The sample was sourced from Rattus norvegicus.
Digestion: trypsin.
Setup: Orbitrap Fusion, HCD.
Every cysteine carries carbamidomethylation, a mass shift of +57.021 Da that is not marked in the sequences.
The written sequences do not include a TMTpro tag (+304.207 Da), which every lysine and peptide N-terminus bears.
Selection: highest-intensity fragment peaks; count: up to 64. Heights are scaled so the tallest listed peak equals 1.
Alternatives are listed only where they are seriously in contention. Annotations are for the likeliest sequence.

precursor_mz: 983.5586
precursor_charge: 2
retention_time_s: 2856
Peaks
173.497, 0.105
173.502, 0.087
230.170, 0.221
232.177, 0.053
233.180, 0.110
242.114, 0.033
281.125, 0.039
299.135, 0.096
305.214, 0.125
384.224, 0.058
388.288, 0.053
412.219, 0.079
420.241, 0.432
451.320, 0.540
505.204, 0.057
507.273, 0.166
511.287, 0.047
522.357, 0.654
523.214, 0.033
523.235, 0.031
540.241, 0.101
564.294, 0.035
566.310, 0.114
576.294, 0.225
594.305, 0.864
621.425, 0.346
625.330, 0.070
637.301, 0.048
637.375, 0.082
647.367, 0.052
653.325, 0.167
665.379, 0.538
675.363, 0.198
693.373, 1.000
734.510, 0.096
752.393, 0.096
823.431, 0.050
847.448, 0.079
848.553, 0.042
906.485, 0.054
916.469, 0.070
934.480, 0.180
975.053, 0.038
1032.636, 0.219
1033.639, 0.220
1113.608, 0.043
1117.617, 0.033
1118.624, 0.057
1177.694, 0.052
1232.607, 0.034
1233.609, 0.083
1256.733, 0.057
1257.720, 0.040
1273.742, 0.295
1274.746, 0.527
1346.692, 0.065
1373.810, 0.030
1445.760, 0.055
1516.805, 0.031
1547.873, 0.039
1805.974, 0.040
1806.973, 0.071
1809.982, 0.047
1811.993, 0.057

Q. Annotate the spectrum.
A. y1 451.320, y2 522.357, y3 621.425, y4 734.510, y5 848.553, y7 1032.636, y10 1273.742, y10^2 637.375, b1 420.241, b2 507.273, b3 594.305, b4 693.373, b6 847.448, b7 934.480, b10 1232.607, b3-H2O 576.294, b4-H2O 675.363, b7-H2O 916.469, a3 566.310, a4 665.379, a7 906.485, precursor-NH3^2 975.053, internal PGS 242.114, internal PSN-H2O 281.125, internal PSN 299.135, internal PSNI 412.219, internal PSNIV 511.287, internal PGSPSN 540.241, whole tag 305.214, y7 isotope 1033.639

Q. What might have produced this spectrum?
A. DSSVPGSPSNIVAK (99%)

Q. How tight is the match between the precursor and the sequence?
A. Error -0.1 ppm vs. calculated m/z 983.5587.